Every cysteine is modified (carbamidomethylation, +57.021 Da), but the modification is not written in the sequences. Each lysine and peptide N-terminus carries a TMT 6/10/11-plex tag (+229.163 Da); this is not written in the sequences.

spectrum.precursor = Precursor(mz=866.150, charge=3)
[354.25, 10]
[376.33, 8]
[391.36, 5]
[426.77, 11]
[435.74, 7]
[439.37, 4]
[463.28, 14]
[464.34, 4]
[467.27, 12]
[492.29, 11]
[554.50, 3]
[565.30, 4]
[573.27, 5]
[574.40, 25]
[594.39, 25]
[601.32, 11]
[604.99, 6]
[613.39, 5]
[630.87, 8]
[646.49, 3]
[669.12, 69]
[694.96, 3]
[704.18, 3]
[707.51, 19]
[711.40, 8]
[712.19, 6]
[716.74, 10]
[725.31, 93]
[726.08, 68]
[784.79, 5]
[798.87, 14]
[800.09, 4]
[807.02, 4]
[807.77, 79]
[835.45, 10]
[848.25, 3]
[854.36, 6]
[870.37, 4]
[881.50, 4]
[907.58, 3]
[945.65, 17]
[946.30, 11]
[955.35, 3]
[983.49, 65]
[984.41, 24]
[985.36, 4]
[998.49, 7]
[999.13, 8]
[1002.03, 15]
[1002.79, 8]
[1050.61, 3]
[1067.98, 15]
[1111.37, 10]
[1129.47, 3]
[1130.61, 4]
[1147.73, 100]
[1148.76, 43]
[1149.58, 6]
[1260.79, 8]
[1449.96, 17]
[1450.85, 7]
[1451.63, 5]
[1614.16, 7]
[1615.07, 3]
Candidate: FSHPTALPQQLPSQQLMSK, 99%
Modifications: only the fixed ones
Elemental formula: C111[13C]8H192N28[15N]2O32S
Calculated mass: 2595.4249 Da
Intensity explained: 78%
Neutral mass: 2595.428 Da
Order not fixed by the main ion series: F1-H3, P4-A6, P8-Q9, S13-Q14
Matched peaks:
376.33	y1
463.28	y2
594.39	y3
707.51	y4
354.25	y4²⁺
835.45	y5
1050.61	y7
1147.73	y8
574.40	y8²⁺
1260.79	y9
630.87	y9²⁺
694.96	y10²⁺
807.77	y12²⁺
998.49	y16²⁺
601.32	b3
870.37	b6
435.74	b6²⁺
983.49	b7
492.29	b7²⁺
604.99	b9²⁺
669.12	b10²⁺
1449.96	b11
725.31	b11²⁺
881.50	b14²⁺
945.65	b15²⁺
1002.03	b16²⁺
1067.98	b17²⁺
1111.37	b18²⁺
1130.61	y8-NH3
426.77	b6-H2O²⁺
573.27	a3
798.87	y12-H2O²⁺ or y12-NH3²⁺
984.41	b7 13C
1148.76	y8 13C
1450.85	b11 13C

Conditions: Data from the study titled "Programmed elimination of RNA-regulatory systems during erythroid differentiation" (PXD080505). The study's record names Homo sapiens and Mus musculus. Sample details: material: sorted blood reticulocytes; method: TMT multiplexed, SPS-MS3 with FAIMS; fraction: BPRP fraction 03. Proteolysis was carried out with trypsin. Fragmentation technique: CID. MS2 resolution: low (0.5 m/z tolerance).